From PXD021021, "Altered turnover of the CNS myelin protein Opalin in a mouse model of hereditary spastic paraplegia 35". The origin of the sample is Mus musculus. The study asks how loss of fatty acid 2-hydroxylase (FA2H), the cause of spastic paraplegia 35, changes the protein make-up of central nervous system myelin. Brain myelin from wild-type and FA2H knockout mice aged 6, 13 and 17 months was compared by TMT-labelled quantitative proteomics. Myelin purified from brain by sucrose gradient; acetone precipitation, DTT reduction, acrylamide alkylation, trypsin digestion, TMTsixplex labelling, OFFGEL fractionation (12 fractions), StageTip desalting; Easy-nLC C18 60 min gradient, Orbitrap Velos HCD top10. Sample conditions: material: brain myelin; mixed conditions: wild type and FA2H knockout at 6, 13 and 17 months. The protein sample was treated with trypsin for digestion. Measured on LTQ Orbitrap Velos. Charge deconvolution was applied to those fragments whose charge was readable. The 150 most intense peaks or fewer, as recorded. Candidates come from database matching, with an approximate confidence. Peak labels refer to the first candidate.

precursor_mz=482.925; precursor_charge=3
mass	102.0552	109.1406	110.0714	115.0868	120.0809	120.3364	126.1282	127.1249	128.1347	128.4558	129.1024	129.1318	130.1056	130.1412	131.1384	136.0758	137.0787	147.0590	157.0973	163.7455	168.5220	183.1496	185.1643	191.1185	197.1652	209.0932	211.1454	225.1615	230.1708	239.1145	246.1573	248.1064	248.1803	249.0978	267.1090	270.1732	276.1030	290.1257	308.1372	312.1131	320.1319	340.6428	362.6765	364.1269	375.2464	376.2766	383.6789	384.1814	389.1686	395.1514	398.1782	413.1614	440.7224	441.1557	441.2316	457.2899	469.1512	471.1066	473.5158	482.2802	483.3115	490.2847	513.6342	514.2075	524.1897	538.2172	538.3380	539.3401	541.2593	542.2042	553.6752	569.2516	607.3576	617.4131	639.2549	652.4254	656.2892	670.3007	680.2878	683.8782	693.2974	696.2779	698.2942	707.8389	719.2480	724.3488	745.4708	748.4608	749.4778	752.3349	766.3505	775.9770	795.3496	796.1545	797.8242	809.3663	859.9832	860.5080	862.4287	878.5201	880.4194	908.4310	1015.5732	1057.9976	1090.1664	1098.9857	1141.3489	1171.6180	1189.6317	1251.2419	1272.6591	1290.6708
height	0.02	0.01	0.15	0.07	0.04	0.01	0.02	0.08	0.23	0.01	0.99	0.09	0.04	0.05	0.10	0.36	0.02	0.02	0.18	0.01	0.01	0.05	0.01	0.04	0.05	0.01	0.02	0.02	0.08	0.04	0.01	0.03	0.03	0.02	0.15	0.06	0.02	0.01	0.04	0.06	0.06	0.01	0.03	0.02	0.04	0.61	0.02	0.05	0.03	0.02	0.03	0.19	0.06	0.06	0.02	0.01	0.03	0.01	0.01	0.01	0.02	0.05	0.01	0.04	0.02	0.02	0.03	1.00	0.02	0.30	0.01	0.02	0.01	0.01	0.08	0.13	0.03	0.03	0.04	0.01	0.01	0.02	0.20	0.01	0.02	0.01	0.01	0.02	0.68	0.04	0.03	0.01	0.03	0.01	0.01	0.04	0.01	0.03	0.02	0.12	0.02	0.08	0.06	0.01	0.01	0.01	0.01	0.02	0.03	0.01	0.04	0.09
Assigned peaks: {"376.2766": "y1 +K[TMT6plex]", "539.3401": "y2 +Y", "270.1732": "y2++", "652.4254": "y3 +L", "749.4778": "y4 +P", "375.2464": "y4++", "878.5201": "y5 +E", "1015.5732": "y6 +H", "1189.6317": "y7 +C[Propionamide]", "1290.6708": "y8 +T", "157.0973": "b2 +GV", "569.2516": "b5 +TC[Propionamide]H", "698.2942": "b6 +E", "795.3496": "b7 +P", "398.1782": "b7++", "908.4310": "b8 +L", "860.5080": "y5-H2O", "1171.6180": "y7-H2O", "1272.6591": "y8-H2O", "680.2878": "b6-H2O", "340.6428": "b6-H2O++", "389.1686": "b7-H2O++", "541.2593": "a5", "670.3007": "a6", "183.1496": "int PL-CO", "211.1454": "int PL", "239.1145": "int HE-CO", "248.1064": "int TC[Propionamide]-CO", "249.0978": "int HE-H2O", "267.1090": "int HE", "276.1030": "int TC[Propionamide]", "312.1131": "int C[Propionamide]H", "395.1514": "int TC[Propionamide]H-H2O", "413.1614": "int TC[Propionamide]H", "441.1557": "int C[Propionamide]HE", "542.2042": "int TC[Propionamide]HE", "102.0552": "immonium E", "110.0714": "immonium H", "136.0758": "immonium Y", "230.1708": "tag ion", "126.1282": "reporter ion", "127.1249": "reporter ion", "128.1347": "reporter ion", "129.1318": "reporter ion", "130.1412": "reporter ion", "131.1384": "reporter ion", "137.0787": "immonium Y 13C"}
Best match: GVTC[Propionamide]HEPLYK[TMT6plex]
Est. probability: 99%
Alternatives: nothing close
Molecular formula: C62[13C]4H104N15[15N]O18S
Calculated mass: 1445.7540 Da
Protein match: Contactin-associated protein 1 (Cntnap1, O54991)
Observed mass: 1445.753 Da
Order not shown by the fragments: G1-V2